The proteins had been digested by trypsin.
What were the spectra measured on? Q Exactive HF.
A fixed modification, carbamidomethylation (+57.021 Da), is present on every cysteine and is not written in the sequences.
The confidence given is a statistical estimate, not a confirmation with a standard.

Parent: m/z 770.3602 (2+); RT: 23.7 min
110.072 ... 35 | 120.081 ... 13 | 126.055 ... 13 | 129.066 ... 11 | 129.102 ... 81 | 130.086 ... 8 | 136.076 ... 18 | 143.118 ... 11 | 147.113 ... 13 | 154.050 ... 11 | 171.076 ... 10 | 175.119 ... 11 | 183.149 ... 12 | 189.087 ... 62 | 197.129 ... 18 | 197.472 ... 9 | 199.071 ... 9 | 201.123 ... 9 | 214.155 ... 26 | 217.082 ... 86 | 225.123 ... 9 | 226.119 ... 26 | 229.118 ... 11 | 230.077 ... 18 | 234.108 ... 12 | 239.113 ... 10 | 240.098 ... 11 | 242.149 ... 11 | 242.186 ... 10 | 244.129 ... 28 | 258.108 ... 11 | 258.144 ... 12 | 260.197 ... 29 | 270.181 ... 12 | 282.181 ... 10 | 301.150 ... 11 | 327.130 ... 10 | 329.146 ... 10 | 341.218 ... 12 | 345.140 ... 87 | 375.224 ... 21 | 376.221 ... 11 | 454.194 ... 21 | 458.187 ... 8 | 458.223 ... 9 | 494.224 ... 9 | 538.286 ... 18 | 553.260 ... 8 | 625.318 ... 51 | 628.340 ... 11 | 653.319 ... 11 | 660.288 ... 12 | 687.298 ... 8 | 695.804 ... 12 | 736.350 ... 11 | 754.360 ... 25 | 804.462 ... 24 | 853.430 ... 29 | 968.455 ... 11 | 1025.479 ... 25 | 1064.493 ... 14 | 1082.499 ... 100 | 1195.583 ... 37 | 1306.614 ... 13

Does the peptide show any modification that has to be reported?
None to report.

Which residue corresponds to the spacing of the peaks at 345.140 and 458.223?
The observed gap, 113.083, agrees with the residue mass of leucine or isoleucine (L/I), 113.084.

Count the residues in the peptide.
It contains 14 residues.

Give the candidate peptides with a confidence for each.
SEQLGGDVESYDKI
Confidence in the match: firm, 99%
Next best: none found

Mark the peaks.
imm Y at 136.076 | a2 at 189.087 | b2-H2O at 199.071 | internal VE-CO at 201.123 | internal QL-CO at 214.155 | b2 at 217.082 | internal VE at 229.118 | internal GGD at 230.077 | internal EQ-H2O at 240.098 | internal QL at 242.149 | y2-H2O at 242.186 | internal DK at 244.129 | internal EQ at 258.108 | y2 at 260.197 | b3-H2O at 327.130 | internal GGDV at 329.146 | b3 at 345.140 | y3 at 375.224 | b4 at 458.223 | internal SYDK at 494.224 | y4 at 538.286 | y5 at 625.318 | y12-H2O²⁺ at 653.319 | b7 at 687.298 | b13-H2O²⁺ at 695.804 | y6-H2O at 736.350 | y6 at 754.360 | y7 at 853.430 | y8 at 968.455 | y9 at 1025.479 | y10-H2O at 1064.493 | y10 at 1082.499 | y11 at 1195.583 | y12-NH3 at 1306.614

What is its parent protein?
Mucin-5B (MUC5B, Q9HC84), residues 1520 to 1533.

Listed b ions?
b2, b3, b4 and b7.

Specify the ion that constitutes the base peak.
m/z 1082.499 is y10: the last 10 residues (GGDVESYDKI), charge 1+.